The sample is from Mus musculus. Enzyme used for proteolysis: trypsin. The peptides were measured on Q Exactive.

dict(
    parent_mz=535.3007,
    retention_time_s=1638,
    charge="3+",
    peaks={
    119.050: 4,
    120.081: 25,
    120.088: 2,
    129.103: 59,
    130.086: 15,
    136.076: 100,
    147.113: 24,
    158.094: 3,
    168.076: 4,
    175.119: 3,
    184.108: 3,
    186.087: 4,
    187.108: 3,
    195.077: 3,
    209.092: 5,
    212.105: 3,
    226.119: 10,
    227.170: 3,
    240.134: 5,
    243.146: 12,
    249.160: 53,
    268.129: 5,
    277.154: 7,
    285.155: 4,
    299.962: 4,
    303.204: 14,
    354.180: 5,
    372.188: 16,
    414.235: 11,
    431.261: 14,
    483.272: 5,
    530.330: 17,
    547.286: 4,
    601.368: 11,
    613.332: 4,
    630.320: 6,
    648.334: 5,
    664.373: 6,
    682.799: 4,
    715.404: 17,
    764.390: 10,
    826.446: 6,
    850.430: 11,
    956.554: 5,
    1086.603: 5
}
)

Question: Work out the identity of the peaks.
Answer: 147.113 y1; 303.204 y3; 431.261 y4; 530.330 y5; 601.368 y6; 715.404 y7; 956.554 y9; 664.373 y12²⁺; 277.154 b2; 648.334 b5; 129.103 y1-H2O; 130.086 y1-NH3; 414.235 y4-NH3; 826.446 y8-NH3; 630.320 b5-H2O; 249.160 a2; 158.094 internal NA-CO; 186.087 internal NA; 243.146 internal NK; 285.155 internal NAV; 354.180 internal NKE-H2O; 372.188 internal NKE; 136.076 Imm-Y

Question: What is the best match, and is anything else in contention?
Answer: YINKEIQNAVQGVK
Chance of being right: 0.99

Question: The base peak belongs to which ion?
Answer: The ion Imm-Y gives the peak at m/z 136.076; it corresponds to the immonium ion of tyrosine.

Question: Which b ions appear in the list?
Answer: b2 and b5.

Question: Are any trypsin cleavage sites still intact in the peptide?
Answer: Yes: after K4 (1 in all).

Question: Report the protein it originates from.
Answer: Clusterin (Clu, Q06890), residues 40 to 53.